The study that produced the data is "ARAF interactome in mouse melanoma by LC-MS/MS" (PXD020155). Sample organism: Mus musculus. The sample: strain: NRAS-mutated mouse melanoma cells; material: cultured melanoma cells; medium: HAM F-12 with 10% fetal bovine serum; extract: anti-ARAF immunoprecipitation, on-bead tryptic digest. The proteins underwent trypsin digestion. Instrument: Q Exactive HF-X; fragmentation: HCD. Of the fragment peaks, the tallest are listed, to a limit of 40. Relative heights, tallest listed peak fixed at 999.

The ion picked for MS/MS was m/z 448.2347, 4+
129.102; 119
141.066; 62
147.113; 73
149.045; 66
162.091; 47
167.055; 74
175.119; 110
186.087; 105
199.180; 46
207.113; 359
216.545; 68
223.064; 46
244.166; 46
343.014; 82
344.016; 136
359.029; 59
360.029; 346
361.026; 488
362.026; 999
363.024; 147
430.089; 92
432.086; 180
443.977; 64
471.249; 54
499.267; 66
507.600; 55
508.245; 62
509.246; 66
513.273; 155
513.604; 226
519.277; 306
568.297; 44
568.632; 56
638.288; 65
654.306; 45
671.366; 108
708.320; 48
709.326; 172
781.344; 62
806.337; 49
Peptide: none found
Neutral mass: 1788.910 Da